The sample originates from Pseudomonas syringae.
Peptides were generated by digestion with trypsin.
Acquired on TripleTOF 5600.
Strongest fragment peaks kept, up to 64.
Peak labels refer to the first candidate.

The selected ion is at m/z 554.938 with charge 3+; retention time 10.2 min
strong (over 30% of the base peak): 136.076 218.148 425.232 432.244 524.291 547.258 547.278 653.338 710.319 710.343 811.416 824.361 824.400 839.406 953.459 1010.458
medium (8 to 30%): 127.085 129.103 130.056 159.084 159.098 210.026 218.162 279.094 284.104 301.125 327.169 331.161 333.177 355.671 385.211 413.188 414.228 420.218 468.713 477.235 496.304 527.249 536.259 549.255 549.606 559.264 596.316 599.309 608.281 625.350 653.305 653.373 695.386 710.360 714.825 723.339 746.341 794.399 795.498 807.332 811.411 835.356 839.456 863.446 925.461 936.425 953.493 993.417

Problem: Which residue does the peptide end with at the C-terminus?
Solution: The residue is lysine (K).

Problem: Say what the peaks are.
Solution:
127.085  a2
129.103  y1-H2O
136.076  immonium Y
218.148  y2
327.169  b6++
333.177  y3
355.671  y6++
414.228  y4-H2O
420.218  b7++
425.232  b4
432.244  y4
468.713  b8-NH3++
477.235  b8++
524.291  b5
547.278  y5
549.255  precursor-NH3+++
596.316  int. PNRVE
653.338  b6
710.343  y6
714.825  b12-NH3++
723.339  b12++
746.341  y12-NH3++
811.416  a7
839.406  b7
925.461  a8
936.425  b8-NH3
953.459  b8
993.417  y8-NH3
1010.458  y8

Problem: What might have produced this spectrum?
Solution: {"GPNRVEWNYDVDAK": 0.99}

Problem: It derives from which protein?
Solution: PepSY domain-containing protein (YA0595_24330, A0AAW4E675), residues 78 to 91 (shared; other genes: 1).

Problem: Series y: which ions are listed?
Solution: y2, y3, y4, y5, y6 and y8.